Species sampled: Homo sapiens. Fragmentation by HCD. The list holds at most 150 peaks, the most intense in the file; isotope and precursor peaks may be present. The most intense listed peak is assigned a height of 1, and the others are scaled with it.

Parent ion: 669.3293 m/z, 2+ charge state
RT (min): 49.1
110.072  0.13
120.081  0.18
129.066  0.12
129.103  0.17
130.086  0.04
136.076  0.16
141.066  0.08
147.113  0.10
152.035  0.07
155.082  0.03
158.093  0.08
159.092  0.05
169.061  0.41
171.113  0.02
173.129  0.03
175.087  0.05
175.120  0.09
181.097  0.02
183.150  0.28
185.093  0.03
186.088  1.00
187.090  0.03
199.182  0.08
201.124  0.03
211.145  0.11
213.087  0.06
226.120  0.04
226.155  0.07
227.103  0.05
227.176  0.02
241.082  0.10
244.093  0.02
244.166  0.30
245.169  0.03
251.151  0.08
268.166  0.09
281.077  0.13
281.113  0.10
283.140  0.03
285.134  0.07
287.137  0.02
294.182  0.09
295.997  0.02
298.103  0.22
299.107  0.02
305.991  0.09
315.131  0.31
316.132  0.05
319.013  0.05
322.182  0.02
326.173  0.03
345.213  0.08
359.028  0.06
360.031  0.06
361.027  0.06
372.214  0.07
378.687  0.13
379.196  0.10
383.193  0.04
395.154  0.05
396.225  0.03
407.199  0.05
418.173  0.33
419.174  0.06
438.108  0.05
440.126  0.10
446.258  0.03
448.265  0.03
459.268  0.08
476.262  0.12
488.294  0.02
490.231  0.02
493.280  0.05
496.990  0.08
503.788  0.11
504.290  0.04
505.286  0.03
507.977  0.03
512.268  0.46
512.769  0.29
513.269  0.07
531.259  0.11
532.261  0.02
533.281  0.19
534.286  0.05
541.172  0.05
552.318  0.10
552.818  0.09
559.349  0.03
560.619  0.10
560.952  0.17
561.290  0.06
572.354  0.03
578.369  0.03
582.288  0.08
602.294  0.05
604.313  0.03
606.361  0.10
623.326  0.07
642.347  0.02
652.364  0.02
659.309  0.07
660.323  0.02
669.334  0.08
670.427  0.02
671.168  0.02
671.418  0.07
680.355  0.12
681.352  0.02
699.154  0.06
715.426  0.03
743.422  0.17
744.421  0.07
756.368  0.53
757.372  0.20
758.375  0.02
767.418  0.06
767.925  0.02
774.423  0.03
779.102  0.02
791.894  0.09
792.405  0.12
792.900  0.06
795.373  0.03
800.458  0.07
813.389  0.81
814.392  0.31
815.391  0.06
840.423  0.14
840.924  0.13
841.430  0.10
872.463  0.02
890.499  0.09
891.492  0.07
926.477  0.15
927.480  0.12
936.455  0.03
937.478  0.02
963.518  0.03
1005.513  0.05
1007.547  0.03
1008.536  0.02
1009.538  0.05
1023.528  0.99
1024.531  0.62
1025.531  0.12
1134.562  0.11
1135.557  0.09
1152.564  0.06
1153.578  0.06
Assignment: GQEPLGPGALHFD - 99%
Monoisotopic mass: 1336.6412 Da
Precursor error: +2.2 ppm
Share of listed intensity explained: 61%
Bonds covered: 10 of 12
Species: Homo sapiens
Residues whose order the peaks leave open: G1-Q2, F12-D13
Ion assignments:
110.072 → imm H
120.081 → imm F
129.066 → int. GA
155.082 → int. GP
158.093 → a2
169.061 → b2-NH3
171.113 → int. LG
183.150 → int. PL-CO
186.088 → b2
187.090 → b2 iso1
211.145 → int. PL
226.120 → int. PGA
227.103 → int. EP
251.151 → int. LH
268.166 → int. PLG
281.113 → y2
283.140 → int. GPGA
285.134 → int. HF
287.137 → a3
298.103 → b3-NH3
299.107 → b3-NH3 iso1
315.131 → b3
316.132 → b3 iso1
378.687 → y7++
395.154 → b4-NH3
407.199 → y8++
418.173 → y3
419.174 → y3 iso1
476.262 → int. PGALH
493.280 → int. PLGPGA
512.268 → y10++
512.769 → y10++ iso1
513.269 → y10++ iso2
531.259 → y4
532.261 → y4 iso1
582.288 → b6
602.294 → y5
659.309 → y6
660.323 → prec-H2O++
756.368 → y7
757.372 → y7 iso1
758.375 → y7 iso2
795.373 → y8-H2O
813.389 → y8
814.392 → y8 iso1
815.391 → y8 iso2
926.477 → y9
927.480 → y9 iso1
1005.513 → y10-H2O
1023.528 → y10
1024.531 → y10 iso1
1025.531 → y10 iso2
1134.562 → y11-H2O
1135.557 → y11-H2O iso1
1152.564 → y11